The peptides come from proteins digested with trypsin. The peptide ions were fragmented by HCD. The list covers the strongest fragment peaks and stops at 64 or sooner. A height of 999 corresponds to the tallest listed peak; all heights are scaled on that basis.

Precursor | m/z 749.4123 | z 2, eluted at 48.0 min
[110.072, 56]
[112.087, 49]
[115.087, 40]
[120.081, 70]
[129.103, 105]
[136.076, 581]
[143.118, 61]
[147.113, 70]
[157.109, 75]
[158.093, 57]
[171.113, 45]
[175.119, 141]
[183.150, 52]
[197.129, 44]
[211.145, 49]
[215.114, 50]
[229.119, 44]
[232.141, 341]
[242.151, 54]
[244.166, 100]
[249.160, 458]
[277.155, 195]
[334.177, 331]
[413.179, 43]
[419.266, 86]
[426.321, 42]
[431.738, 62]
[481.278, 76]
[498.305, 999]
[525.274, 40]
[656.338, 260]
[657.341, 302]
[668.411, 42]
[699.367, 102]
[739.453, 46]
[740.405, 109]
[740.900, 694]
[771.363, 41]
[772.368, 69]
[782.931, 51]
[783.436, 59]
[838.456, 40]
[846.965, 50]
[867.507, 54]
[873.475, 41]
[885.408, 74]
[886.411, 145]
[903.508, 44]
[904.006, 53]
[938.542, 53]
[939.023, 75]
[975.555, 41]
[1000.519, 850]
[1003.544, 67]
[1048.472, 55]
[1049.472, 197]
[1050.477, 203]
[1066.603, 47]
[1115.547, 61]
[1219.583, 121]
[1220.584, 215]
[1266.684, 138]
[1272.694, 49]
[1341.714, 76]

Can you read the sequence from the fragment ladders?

Precursor m/z 749.4123, charge 2+, neutral mass 1496.810 Da.

y series read C-terminus first; origin at water plus a proton (19.018):
y1 175.119: +156.101 = R
y2 232.141: +57.022 = G
y? 1000.519: +768.378 = a gap of unknown composition
y? 1115.547: +115.028 = D
y? 1341.714: +226.167 = a gap consistent with L/I + L/I
From the end of the y ladder to the whole peptide (MH+): 156.10 = R

Stepping through the b ions from the N-terminus, beginning from a proton (1.007):
b? 498.305: +497.298 = a gap of unknown composition
b? 668.411: +170.106 = possibly A + V, or G + L/I
b? 739.453: +71.042 = A
b? 867.507: +128.054 = Q
b? 938.542: +71.035 = A
b? 1066.603: +128.061 = Q
b? 1266.684: +200.081 = possibly A + E
Step from the last b ion to MH+ less water: 213.12 = possibly G + R, or N + V

Together the steps give R(226.167 Da)D(170.106 Da)AQAQ(200.081 Da)GR, with each open stretch written as its mass.

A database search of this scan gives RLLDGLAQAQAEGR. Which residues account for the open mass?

LL weighs 226.168, for the gap of 226.167.
GL weighs 170.106, for the gap of 170.106.
AE weighs 200.080, for the gap of 200.081.
Whole peptide: calculated 1496.806 Da, measured 1496.810.

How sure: firm, 99%
Peaks accounted for: 112.087 -> immonium R-NH3, 143.118 -> internal-GL-CO, 157.109 -> y1-H2O, 158.093 -> y1-NH3, 171.113 -> internal-GL, 175.119 -> y1, 215.114 -> y2-NH3, 229.119 -> internal-LD, 232.141 -> y2, 242.151 -> internal-GLA, 481.278 -> b4-NH3, 498.305 -> b4, 668.411 -> b6, 739.453 -> b7, 740.405 -> precursor-H2O++, 740.900 -> precursor-NH3++, 867.507 -> b8, 938.542 -> b9, 1000.519 -> y10, 1066.603 -> b10, 1115.547 -> y11, 1266.684 -> b12, 1341.714 -> y13